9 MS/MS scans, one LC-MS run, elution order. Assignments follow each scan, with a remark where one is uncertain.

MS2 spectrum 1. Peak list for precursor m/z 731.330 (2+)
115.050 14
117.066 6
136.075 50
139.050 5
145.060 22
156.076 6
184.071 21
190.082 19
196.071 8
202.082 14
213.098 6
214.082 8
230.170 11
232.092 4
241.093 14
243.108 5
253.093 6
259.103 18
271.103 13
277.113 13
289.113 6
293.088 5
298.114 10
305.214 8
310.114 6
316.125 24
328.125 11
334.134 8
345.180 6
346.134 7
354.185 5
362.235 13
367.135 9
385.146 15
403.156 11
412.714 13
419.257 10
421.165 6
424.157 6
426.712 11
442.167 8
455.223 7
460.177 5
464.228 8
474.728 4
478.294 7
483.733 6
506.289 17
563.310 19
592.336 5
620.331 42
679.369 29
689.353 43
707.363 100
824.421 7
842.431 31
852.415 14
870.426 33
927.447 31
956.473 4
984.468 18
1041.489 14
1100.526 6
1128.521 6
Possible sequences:
* [TMTpro]-GGSGGGYGSGGGSGSG (prob. 85%)
Modified residues: a TMTpro tag on the N-terminus; Molecular formula: C51[13C]7H89N17[15N]2O25; Calculated monoisotopic mass: 1460.6453 Da; Bonds covered: 7 of 15; Precursor neutral mass: 1460.645 Da
Explained peaks:
imm Y 136.075
b5 620.331
y2-H2O 145.060
b4 563.310
b9 984.468
internal-GSGG 259.103
b3 506.289
b10 1041.489
y3-H2O 202.082
b1 362.235
y6-H2O 403.156
b2 419.257
internal-SGS-H2O 214.082
cleaved tag 305.214
y5-H2O 346.134
a3 478.294
y4-H2O 289.113
y6 421.165
y7-H2O 460.177
a5 592.336
internal-SGS 232.092
a9 956.473

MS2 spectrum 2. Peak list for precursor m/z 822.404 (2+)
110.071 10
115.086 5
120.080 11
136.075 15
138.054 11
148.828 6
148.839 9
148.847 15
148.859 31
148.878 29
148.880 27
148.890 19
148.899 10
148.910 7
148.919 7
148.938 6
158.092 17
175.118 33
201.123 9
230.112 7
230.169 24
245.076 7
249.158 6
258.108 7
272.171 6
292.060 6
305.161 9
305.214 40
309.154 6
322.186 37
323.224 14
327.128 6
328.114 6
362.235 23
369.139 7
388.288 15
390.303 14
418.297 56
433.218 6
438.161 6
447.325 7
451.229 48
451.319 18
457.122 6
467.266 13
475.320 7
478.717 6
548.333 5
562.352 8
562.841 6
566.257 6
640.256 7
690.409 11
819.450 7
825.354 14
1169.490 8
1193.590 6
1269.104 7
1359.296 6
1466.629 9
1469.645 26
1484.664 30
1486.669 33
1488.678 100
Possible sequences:
* [TMTpro]-GISQEQMN[Deamidated]EFR (prob. 99%)
Modified residues: a TMTpro tag on the N-terminus and deamidation on N8; Molecular formula: C63[13C]7H111N17[15N]2O24S; Calculated monoisotopic mass: 1642.7946 Da; Bonds covered: 9 of 10; Precursor neutral mass: 1642.793 Da
Explained peaks:
y3 451.229
cleaved tag 305.214
y2 322.186
y1 175.118
b1 362.235
y1-NH3 158.092
y6 825.354
imm F 120.080
b4 690.409
y2-NH3 305.161
y9 1169.490
b3 562.352
a2 447.325
b5 819.450
b2 475.320
y3-H2O 433.218
y4 566.257
b8 1193.590

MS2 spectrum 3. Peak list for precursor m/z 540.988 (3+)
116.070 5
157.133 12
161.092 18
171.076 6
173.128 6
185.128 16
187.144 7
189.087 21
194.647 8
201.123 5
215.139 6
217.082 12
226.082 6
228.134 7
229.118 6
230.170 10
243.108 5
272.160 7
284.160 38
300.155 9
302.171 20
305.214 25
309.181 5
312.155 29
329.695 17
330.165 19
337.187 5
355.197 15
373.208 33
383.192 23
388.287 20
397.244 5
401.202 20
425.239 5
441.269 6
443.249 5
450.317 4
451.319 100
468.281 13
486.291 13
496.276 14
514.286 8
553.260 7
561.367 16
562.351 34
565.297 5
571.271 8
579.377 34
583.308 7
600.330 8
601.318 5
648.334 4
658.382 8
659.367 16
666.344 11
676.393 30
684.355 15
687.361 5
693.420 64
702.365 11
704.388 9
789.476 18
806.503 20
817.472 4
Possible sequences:
* TSIAIDTIINQK[TMTpro] (prob. 99%)
Modified residues: a TMTpro tag on K12; Molecular formula: C65[13C]7H126N16[15N]2O23; Calculated monoisotopic mass: 1619.9419 Da; Bonds covered: 10 of 11; Precursor neutral mass: 1619.942 Da
Explained peaks:
y1 451.319
y3 693.420
b3-H2O 284.160
y2-NH3 562.351
y2 579.377
b4 373.208
y3-NH3 676.393
internal-IDT-H2O 312.155
cleaved tag 305.214
b2 189.087
b3 302.171
y4 806.503
internal-AIDT 401.202
internal-IDT 330.165
a2 161.092
y4-NH3 789.476
internal-IA 185.128
y2-H2O 561.367
b7-H2O 684.355
b4-H2O 355.197
b5-H2O 468.281
b5 486.291
internal-IA-CO 157.133
internal-DT 217.082
b7 702.365
internal-AID 300.155
b6-H2O 583.308
internal-IN 228.134
internal-TI-CO 187.144
internal-SIA 272.160
internal-TI 215.139
b2-H2O 171.076
internal-ID 229.118
internal-SI-CO 173.128
b6 601.318
internal-NQ 243.108
internal-IDTI 443.249
internal-SI 201.123

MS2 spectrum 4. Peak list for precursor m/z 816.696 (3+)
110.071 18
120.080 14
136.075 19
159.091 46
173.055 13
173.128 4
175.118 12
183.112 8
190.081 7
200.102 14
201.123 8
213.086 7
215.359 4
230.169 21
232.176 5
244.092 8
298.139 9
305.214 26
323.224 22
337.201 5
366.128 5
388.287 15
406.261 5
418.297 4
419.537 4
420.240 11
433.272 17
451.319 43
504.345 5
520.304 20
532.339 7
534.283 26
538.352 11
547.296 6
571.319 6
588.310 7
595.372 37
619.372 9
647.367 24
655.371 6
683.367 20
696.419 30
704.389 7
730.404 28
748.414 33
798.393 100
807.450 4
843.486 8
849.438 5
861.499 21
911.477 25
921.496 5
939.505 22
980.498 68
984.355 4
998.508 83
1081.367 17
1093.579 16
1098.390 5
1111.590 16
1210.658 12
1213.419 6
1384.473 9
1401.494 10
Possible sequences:
* [TMTpro]-DNLTLWTSDQQDEEAGEGN with a sodium ion in place of a proton (+21.982 Da); the site is not settled (prob. 90%)
Precursor neutral mass: 2447.066 Da
Explained peaks:
imm W 159.091
b4 748.414
b4-H2O 730.404
cleaved tag 305.214
b2 534.283
b3 647.367
b5 861.499
y10-NH3 1081.367
y2-NH3 173.055
b1 420.240
y13 1401.494
a3 619.372
y13-NH3 1384.473
b5-H2O 843.486
internal-GEG 244.092
y2 190.081
y11 1213.419
y10 1098.390

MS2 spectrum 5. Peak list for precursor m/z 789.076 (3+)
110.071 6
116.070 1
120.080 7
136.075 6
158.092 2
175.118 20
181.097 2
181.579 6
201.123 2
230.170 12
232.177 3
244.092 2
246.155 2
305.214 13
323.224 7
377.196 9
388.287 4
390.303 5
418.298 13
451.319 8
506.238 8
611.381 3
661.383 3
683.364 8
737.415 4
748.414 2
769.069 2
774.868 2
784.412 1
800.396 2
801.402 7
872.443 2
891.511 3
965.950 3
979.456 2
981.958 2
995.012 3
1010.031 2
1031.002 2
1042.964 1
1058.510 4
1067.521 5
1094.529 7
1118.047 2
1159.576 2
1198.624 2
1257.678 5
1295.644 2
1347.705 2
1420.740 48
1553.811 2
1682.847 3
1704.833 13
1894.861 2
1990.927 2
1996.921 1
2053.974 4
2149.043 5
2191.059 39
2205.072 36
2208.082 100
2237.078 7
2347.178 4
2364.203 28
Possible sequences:
* [TMTpro]-LQDEIQNMK[TMTpro]EEMAR and a sodium ion in place of a proton (+21.982 Da), position not fixed by the fragments (prob. 90%)
Precursor neutral mass: 2364.206 Da
Explained peaks:
y1 175.118
y11 1704.833
cleaved tag 305.214
b1 418.298
y3 377.196
y4 506.238
a1 390.303
b3 661.383
b11++ 995.012
y13-NH3++ 965.950
y1-NH3 158.092
y2 246.155
y10 1553.811
y8-NH3 1295.644
y7 1198.624

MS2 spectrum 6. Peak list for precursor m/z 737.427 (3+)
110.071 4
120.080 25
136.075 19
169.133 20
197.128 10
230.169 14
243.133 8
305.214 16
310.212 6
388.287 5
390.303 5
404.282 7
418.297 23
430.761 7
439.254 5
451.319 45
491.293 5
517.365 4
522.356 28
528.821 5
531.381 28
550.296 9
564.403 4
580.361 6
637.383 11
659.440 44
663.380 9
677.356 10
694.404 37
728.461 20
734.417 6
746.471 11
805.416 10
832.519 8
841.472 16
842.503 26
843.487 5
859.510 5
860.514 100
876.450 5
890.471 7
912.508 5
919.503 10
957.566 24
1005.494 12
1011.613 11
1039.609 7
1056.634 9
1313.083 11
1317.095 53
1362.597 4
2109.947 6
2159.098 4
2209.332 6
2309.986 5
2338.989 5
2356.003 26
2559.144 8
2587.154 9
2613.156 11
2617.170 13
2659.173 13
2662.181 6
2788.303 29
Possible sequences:
* [TMTpro]-LLQSNPVLEAFGN[Deamidated]AK[TMTpro] (prob. 99%)
Modified residues: a TMTpro tag on the N-terminus, deamidation on N13 and a TMTpro tag on K15; Molecular formula: C88[13C]14H166N20[15N]4O29; Calculated monoisotopic mass: 2209.2604 Da; Bonds covered: 13 of 14; Precursor neutral mass: 2209.259 Da
Explained peaks:
b5 860.514
y1 451.319
b3 659.440
y4 694.404
y2 522.356
b2 531.381
b5-H2O 842.503
imm F 120.080
b6 957.566
b1 418.297
b4-H2O 728.461
internal-PV-CO 169.133
y5 841.472
cleaved tag 305.214
y3 637.383
b4 746.471
internal-PV 197.128
b7 1056.634
a5 832.519
internal-LE 243.133
b7-NH3 1039.609
internal-PVL 310.212
y6 912.508
internal-PVLE 439.254
b5-NH3 843.487
a1 390.303

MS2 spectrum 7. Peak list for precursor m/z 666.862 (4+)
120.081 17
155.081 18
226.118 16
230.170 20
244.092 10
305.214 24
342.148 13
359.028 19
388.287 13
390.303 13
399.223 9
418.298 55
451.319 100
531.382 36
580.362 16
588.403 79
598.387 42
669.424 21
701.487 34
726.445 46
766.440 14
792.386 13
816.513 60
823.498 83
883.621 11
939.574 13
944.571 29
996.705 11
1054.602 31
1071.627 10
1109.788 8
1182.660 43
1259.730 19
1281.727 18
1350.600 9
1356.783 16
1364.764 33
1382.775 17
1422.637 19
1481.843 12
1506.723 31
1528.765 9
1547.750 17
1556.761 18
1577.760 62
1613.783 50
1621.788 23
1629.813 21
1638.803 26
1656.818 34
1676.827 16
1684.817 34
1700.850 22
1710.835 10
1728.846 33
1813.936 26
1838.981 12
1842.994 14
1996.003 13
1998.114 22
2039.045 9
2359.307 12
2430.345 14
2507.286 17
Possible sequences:
* [TMTpro]-IIGLDQVAGMSETALPGAFK[TMTpro], carrying a calcium ion in place of two protons (+37.947 Da) at an undetermined site (prob. 90%)
Precursor neutral mass: 2663.419 Da
Explained peaks:
y1 451.319
y5 823.498
b3 588.403
b5 816.513
b1 418.298
y4 726.445
y2 598.387
b2 531.382
b4 701.487
b14 1728.846
b6 944.571
cleaved tag 305.214
y13 1621.788
a14 1700.850
y3 669.424
internal-PG 155.081
b12 1556.761
imm F 120.081
internal-PGA 226.118
a1 390.303
b17 1996.003
b14-H2O 1710.835
internal-DQ 244.092
a12 1528.765
internal-IGLD 399.223

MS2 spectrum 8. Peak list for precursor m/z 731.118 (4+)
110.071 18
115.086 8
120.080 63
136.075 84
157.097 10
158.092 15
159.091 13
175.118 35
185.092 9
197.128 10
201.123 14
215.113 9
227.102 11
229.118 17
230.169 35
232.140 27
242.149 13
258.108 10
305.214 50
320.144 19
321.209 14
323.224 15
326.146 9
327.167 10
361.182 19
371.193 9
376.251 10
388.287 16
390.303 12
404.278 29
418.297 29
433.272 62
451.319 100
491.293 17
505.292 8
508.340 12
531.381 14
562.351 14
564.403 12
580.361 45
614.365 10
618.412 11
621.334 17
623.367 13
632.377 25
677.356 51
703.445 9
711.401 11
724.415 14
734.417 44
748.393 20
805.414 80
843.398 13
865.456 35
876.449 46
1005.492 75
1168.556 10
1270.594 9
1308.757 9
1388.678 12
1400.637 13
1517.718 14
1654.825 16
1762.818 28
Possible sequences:
* [TMTpro]-WGEAGAEYVVESTGVFTTMEK[TMTpro] plus a sodium ion in place of a proton (+21.982 Da), site not determined (prob. 90%)
Precursor neutral mass: 2920.443 Da
Explained peaks:
y1 451.319
imm Y 136.075
b5 805.414
b7 1005.492
imm F 120.080
b3 677.356
cleaved tag 305.214
b6 876.449
y2 580.361
b14 1762.818
b4 748.393
b1 491.293
y12 1654.825
b11 1517.718
y2-H2O 562.351
imm W 159.091
y3 711.401
b8 1168.556
internal-GV 157.097
internal-GEA 258.108

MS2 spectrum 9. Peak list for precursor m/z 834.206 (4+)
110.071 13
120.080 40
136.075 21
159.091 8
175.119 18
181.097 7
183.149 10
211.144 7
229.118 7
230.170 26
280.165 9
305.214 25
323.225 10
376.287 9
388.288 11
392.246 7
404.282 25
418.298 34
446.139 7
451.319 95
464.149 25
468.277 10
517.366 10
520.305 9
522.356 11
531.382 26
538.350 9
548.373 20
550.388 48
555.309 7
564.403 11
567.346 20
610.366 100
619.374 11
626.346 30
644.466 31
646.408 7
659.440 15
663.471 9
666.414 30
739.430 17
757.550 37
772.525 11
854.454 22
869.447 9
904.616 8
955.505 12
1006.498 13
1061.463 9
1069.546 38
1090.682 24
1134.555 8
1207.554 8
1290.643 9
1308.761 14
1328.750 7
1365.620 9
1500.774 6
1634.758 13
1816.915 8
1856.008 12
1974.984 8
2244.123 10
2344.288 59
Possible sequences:
* [TMTpro]-LLLLFADPTASASASAPTAAAVVSGDPGPALR, carrying a sodium ion in place of a proton (+21.982 Da) at an undetermined site (prob. 40%)
Precursor neutral mass: 3332.795 Da
Explained peaks:
y6 610.366
b22 2344.288
imm F 120.080
b4 757.550
b1 418.298
b3 644.466
b2 531.382
cleaved tag 305.214
b7 1090.682
y1 175.119
y25 2244.123
b5 904.616
y20 1816.915
y22 1974.984
y16 1500.774

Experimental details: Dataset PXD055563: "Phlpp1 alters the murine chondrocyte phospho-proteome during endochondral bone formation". This one is from Mus musculus. Cleavage enzyme: trypsin. For these measurements the instrument was Orbitrap Fusion Lumos.